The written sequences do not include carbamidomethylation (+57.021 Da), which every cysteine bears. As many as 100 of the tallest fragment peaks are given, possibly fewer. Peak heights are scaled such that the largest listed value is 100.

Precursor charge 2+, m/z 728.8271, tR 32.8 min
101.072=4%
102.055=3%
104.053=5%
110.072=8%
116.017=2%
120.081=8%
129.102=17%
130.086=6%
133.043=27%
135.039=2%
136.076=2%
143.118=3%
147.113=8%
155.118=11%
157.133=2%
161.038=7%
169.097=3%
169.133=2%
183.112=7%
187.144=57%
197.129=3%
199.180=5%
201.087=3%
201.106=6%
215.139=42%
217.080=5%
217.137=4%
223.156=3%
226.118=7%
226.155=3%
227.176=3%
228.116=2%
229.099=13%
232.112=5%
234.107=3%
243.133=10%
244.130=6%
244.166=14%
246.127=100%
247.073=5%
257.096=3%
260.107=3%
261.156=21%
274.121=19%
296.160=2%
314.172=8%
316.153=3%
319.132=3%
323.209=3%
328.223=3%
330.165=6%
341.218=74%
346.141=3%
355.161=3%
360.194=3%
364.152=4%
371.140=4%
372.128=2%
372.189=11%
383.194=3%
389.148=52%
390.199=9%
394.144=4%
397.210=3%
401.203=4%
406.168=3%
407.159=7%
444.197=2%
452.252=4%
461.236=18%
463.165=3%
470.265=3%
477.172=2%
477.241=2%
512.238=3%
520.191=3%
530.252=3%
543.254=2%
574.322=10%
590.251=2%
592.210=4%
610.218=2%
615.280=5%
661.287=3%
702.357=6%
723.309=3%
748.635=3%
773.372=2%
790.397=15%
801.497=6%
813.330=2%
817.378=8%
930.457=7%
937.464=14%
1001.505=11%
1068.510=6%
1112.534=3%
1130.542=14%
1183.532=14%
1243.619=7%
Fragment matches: {"147.113": "y1 +K", "261.156": "y2 +N", "390.199": "y3 +E", "461.236": "y4 +A", "574.322": "y5 +L", "790.397": "y7 +SE", "937.464": "y8 +F", "1068.510": "y9 +M", "1183.532": "y10 +D", "274.121": "b2 +CL", "389.148": "b3 +D", "520.191": "b4 +M", "129.102": "y1-H2O", "130.086": "y1-NH3", "244.130": "y2-NH3", "372.189": "y3-H2O", "773.372": "y7-NH3", "371.140": "b3-H2O", "133.043": "a1", "246.127": "a2", "201.087": "int. AE", "215.139": "int. EL-CO", "217.080": "int. SE", "243.133": "int. EL", "247.073": "int. DM", "296.160": "int. ELA-H2O", "314.172": "int. ELA", "330.165": "int. SEL", "346.141": "int. FSE-H2O", "364.152": "int. FSE", "394.144": "int. DMF", "401.203": "int. SELA", "102.055": "immonium E", "104.053": "immonium M", "120.081": "immonium F"}
Suggested sequence: CLDMFSELAENK (secure)
Mods: only the fixed ones
Share of listed intensity explained: 53%
Bond coverage: 9 of 11
From protein: Heat shock protein 90 (PF3D7_0708400, Q8IC05)
Location: 439-450
Taxon: Plasmodium falciparum
Stretches of unproven order: C1-L2, S6-E7

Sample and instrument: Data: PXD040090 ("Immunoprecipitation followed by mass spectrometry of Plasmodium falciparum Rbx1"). The sample analysed here came from Plasmodium falciparum 3D7. Experimental condition: genotype: episomal PfRbx1-myc expression; treatment: Myc-Trap immunoprecipitation; extract: anti-Myc immunoprecipitate eluate. The proteins had been digested by trypsin. The spectra come from Q Exactive HF, and fragmentation was by HCD.